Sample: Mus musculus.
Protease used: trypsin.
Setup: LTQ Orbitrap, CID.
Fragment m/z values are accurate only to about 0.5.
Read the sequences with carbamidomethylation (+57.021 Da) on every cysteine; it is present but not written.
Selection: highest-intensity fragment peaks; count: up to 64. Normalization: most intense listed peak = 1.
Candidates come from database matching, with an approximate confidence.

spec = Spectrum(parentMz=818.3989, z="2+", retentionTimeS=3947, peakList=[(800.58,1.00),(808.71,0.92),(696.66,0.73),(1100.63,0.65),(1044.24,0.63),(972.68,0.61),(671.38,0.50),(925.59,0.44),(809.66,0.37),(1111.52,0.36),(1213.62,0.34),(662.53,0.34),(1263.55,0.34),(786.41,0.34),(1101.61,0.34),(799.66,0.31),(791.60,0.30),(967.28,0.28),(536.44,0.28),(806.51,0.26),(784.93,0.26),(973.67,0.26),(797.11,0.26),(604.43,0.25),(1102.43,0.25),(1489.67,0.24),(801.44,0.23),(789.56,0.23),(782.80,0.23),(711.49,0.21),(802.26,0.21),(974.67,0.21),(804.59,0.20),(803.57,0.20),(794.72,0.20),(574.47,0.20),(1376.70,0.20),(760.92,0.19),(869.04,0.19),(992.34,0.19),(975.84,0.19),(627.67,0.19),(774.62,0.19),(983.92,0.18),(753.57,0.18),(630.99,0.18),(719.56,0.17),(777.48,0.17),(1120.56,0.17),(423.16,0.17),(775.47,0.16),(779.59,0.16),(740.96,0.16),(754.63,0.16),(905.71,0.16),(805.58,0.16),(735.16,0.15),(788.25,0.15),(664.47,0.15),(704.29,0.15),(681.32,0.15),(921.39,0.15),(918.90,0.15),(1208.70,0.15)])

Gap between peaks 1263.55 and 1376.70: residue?
A residue mass of 113.08, that of leucine or isoleucine (L/I), matches the observed gap of 113.15.

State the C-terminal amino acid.
Lysine (K)

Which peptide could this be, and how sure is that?
FFQLQM(+15.99)CEYLLK
Estimated probability: 0.99

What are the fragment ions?
1100.63 (y8); 972.68 (y7); 671.38 (y10^2); 1213.62 (y9); 1263.55 (b9); 1101.61 (y8 13C); 536.44 (b4 or y4); 973.67 (y7 13C); 1489.67 (b11); 1376.70 (b10); 423.16 (b3); 664.47 (b5)